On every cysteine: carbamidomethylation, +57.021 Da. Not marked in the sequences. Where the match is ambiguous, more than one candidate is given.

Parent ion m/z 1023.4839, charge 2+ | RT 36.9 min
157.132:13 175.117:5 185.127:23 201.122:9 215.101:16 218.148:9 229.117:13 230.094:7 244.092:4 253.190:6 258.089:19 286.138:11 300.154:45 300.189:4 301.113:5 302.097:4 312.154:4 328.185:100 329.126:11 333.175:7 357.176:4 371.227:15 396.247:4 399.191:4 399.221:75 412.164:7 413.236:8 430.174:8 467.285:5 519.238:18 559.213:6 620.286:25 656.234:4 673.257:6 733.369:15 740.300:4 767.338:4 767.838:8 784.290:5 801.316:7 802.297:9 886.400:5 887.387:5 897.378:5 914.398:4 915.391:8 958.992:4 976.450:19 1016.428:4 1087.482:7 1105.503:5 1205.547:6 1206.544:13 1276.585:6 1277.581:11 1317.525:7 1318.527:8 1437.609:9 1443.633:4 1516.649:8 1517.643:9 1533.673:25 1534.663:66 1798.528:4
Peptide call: VDIAIPCATQ[Deamidated]NELTGEDAK [95%]
PTMs: deamidation on Q10
Chemical formula: C85H140N22O34S
Calculated monoisotopic mass: 2044.9623 Da
Intensity explained: 78%
Bond coverage: 14 of 18
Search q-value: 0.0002
Protein match: Glutamate dehydrogenase (Fjoh_0708, A5FM33)
Residues the ladder does not order: V1-D2, N11-E12, G15-E16, A18-K19
Fragment annotation:
y2	218.15
y3	333.18
y5	519.24
y6	620.29
y7	733.37
y9	976.45
y10	1105.50
y11	1206.54
y12	1277.58
y13	1437.61
y14	1534.66
y14++	767.84
b2	215.10
b3	328.19
b4	399.22
y2-NH3	201.12
y10-H2O	1087.48
y14-H2O	1516.65
y14-NH3	1517.64
a3	300.19
a4	371.23
int(IA-CO)	157.13
int(IA)	185.13
int(DI)	229.12
int(PC-CO)	230.09
int(Q[Deamidated]N)	244.09
int(PC)	258.09
int(DIA)	300.15
int(GED)	302.10
int(PCA)	329.13
int(NEL)	357.18
int(DIAI)	413.24
int(PCAT)	430.17
int(PCATQ[Deamidated])	559.21
int(PCATQ[Deamidated]N)	673.26

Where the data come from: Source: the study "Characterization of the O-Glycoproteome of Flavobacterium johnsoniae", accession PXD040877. Material from Flavobacterium johnsoniae UW101 was analysed. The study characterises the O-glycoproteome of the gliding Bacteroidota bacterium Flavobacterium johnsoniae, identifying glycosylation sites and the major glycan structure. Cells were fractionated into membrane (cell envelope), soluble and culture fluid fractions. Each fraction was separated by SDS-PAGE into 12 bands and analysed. Conditions of this sample: strain: UW101; material: soluble fraction; extract: SDS-PAGE gel bands, trypsin digest. The protease used was trypsin. Instrument | Orbitrap Fusion Lumos.